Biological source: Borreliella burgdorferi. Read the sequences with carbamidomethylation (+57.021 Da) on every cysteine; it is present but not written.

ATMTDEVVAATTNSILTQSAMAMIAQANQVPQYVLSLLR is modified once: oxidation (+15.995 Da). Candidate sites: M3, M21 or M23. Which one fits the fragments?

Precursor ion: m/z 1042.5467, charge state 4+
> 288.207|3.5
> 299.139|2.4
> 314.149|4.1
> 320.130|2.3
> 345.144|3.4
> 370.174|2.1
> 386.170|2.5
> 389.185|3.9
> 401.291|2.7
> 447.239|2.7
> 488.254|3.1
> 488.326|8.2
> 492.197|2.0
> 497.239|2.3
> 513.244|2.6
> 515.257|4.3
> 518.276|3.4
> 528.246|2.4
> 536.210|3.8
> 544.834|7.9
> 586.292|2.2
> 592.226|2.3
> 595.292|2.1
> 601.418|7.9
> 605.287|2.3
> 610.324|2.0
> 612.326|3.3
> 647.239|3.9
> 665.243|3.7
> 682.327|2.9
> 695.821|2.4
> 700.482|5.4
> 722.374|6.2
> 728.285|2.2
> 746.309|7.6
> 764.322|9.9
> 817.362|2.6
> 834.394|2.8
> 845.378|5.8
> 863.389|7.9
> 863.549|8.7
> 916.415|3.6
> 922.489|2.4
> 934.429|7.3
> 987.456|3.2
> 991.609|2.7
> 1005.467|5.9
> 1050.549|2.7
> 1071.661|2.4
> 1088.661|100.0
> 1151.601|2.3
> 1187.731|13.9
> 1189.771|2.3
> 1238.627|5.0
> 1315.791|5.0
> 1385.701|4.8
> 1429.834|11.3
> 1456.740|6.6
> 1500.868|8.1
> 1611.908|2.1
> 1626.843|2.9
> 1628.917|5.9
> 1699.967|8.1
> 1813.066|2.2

Site assignment: M3 (ATM[+15.9949]TDEVVAATTNSILTQSAMAMIAQANQVPQYVLSLLR). The evidence from b7 at 764.322, b8 at 863.389 and b9 at 934.429 fits M3 and not M21. Placement on M3 fits b7 at 764.322, b8 at 863.389 and b9 at 934.429; placement on M23 does not.

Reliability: 99%
Marked peaks: 288.207 -> y2, 314.149 -> internal QAN, 320.130 -> b3, 389.185 -> internal PQY, 401.291 -> y3, 488.254 -> internal VPQY, 488.326 -> y4, 536.210 -> b5, 544.834 -> y9^2, 601.418 -> y5, 647.239 -> b6-H2O, 665.243 -> b6, 700.482 -> y6, 746.309 -> b7-H2O, 764.322 -> b7, 845.378 -> b8-H2O, 863.389 -> b8, 863.549 -> y7, 916.415 -> b9-H2O, 934.429 -> b9, 987.456 -> b10-H2O, 991.609 -> y8, 1005.467 -> b10, 1088.661 -> y9, 1187.731 -> y10, 1315.791 -> y11, 1429.834 -> y12, 1500.868 -> y13, 1611.908 -> y14-NH3, 1628.917 -> y14, 1699.967 -> y15, 1813.066 -> y16